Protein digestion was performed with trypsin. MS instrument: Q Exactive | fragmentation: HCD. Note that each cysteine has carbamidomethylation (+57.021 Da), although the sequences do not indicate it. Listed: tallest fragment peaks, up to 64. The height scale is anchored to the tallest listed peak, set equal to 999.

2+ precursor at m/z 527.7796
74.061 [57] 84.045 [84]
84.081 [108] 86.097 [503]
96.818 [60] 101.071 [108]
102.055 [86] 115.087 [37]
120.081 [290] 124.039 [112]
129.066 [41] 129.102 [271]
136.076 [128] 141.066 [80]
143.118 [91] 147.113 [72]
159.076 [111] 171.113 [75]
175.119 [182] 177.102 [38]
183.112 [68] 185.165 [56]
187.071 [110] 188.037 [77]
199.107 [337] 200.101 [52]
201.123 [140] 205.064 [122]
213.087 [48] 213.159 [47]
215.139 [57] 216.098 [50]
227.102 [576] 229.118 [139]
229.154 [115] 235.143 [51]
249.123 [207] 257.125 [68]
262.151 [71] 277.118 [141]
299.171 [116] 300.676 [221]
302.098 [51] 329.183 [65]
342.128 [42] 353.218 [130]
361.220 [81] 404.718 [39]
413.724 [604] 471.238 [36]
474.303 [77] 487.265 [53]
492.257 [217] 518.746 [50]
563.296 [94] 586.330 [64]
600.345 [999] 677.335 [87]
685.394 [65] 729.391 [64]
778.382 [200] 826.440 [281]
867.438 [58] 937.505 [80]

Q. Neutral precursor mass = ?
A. 1053.545 Da. Working: subtract the proton mass 1.00728 from the m/z, then multiply by 2.

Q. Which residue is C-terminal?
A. R (arginine).

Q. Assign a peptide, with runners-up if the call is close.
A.
* IDPEPSLQR (0.99)

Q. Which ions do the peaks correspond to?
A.
y1+	175.119
y5+	600.345
y5++	300.676
y6+	729.391
y7+	826.440
y7++	413.724
y8++	471.238
b2+	229.118
y7-H2O++	404.718
a2+	201.123
internal-SLQ	329.183
internal-DPE	342.128
imm(E-H2O)	84.045
imm(L/I)	86.097
imm(Q)	101.071
imm(E)	102.055